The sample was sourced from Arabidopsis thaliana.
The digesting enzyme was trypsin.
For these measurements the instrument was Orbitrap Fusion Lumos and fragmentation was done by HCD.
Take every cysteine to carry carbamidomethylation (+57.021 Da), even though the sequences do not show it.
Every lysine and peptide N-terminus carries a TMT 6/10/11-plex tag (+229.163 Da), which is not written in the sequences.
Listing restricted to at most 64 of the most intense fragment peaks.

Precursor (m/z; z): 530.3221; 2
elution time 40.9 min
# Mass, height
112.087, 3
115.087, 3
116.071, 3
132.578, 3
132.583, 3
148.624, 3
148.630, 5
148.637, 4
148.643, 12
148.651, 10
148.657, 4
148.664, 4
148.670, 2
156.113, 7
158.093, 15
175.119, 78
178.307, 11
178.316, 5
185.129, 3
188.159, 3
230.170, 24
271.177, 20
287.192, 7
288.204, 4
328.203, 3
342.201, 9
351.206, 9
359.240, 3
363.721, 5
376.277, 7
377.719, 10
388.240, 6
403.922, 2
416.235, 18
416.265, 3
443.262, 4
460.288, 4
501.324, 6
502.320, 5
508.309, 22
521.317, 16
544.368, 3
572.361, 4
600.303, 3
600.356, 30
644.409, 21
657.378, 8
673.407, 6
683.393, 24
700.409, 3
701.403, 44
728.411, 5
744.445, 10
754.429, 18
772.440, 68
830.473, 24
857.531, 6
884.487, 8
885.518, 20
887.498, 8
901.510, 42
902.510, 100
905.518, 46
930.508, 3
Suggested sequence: GELATALR
Probability: 98%
Could also be: n/a
Mods: only the fixed ones; Theoretical neutral mass: 1058.6287 Da; Intensity explained: 53%; Bonds covered: 6 of 7; Observed mass: 1058.630 Da; Stretches of unproven order: L3-A4
Fragment ions: 175.12 y1; 288.20 y2; 359.24 y3; 460.29 y4; 644.41 y6; 287.19 b1; 416.24 b2; 600.36 b4; 701.40 b5; 772.44 b6; 885.52 b7; 158.09 y1-NH3; 271.18 y2-NH3; 443.26 y4-NH3; 683.39 b5-H2O; 754.43 b6-H2O; 388.24 a2; 501.32 a3; 572.36 a4; 673.41 a5; 744.45 a6; 857.53 a7; 521.32 p-H2O++; 185.13 internal LA; 112.09 Imm-R-NH3; 230.17 cleaved tag